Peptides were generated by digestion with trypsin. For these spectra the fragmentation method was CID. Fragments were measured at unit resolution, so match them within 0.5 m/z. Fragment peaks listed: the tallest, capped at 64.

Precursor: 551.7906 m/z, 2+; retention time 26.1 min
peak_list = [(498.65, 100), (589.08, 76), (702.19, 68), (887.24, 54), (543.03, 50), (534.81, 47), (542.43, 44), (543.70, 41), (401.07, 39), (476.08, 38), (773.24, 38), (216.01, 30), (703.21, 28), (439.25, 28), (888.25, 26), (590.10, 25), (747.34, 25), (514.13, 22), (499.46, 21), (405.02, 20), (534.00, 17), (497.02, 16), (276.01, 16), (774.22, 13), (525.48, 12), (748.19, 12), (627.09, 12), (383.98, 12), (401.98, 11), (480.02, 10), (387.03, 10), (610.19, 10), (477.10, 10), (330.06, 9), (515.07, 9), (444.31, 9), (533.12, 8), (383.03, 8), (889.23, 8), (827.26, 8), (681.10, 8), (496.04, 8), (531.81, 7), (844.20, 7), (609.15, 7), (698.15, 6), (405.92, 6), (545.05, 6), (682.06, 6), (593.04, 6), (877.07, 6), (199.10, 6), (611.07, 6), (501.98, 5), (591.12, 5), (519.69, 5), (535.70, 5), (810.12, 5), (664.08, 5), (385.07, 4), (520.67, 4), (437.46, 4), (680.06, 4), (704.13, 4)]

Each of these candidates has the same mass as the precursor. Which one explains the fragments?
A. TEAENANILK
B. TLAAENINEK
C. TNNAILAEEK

Answer: C

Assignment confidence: 0.99
Labelled peaks: 589.08 is y5, 702.19 is y6, 887.24 is y8, 543.03 is precursor-H2O 2+, 401.07 is b4, 476.08 is y4, 773.24 is y7, 216.01 is b2, 703.21 is y6 13C, 888.25 is y8 13C, 590.10 is y5 13C, 514.13 is b5, 405.02 is y3, 497.02 is b5-NH3, 276.01 is y2, 774.22 is y7 13C, 627.09 is b6, 383.98 is b4-NH3, 401.98 is b4 13C, 387.03 is y3-H2O or y7 2+, 610.19 is b6-NH3, 477.10 is y4 13C, 330.06 is b3, 515.07 is b5 13C, 444.31 is y8 2+, 383.03 is b4-H2O, 827.26 is b8, 496.04 is b5-H2O, 609.15 is b6-H2O, 698.15 is b7, 405.92 is y3 13C